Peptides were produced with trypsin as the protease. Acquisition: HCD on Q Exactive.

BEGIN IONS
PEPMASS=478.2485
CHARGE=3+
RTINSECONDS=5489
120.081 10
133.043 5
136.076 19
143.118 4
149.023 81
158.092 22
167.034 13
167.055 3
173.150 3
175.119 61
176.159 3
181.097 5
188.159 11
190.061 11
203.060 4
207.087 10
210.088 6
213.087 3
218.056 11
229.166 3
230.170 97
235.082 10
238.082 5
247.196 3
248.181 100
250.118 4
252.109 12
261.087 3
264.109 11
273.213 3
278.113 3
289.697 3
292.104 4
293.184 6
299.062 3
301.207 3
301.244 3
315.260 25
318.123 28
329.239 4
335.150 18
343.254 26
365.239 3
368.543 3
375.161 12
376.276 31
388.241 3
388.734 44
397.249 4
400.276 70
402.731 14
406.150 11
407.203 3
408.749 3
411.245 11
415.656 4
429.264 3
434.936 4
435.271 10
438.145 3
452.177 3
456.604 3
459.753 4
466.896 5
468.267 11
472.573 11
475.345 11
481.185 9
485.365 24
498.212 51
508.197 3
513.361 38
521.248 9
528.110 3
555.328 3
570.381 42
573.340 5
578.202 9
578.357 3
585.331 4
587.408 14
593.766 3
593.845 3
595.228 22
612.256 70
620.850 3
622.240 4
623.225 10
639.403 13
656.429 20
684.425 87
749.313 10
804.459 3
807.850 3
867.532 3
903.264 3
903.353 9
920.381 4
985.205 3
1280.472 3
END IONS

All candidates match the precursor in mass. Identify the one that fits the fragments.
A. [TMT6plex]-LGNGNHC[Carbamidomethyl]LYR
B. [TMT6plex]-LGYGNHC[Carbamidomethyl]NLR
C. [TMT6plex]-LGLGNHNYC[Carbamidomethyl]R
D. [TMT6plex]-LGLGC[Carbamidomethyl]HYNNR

Choice C, [TMT6plex]-LGLGNHNYC[Carbamidomethyl]R. b and y ion matches: 3 for A, 3 for B, 14 for C and 6 for D.

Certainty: firm
Fragment matches:
- 133.043: imm C(cam)
- 136.076: imm Y
- 158.092: y1-17
- 175.119: y1
- 230.170: cleaved tag
- 250.118: int. NY-28
- 252.109: int. NH
- 278.113: int. NY
- 315.260: a1
- 318.123: y2-17
- 335.150: y2
- 343.254: b1
- 375.161: y5(2+)
- 400.276: b2
- 402.731: b6-17(2+)
- 411.245: b6(2+)
- 438.145: int. NYC[Carbamidomethyl]
- 452.177: y7-17(2+)
- 459.753: b7-17(2+)
- 468.267: b7(2+)
- 472.573: prec-17(3+)
- 481.185: y3-17
- 485.365: a3
- 498.212: y3
- 513.361: b3
- 570.381: b4
- 595.228: y4-17
- 612.256: y4
- 656.429: a5
- 684.425: b5
- 749.313: y5
- 804.459: b6-17
- 903.353: y7-17
- 920.381: y7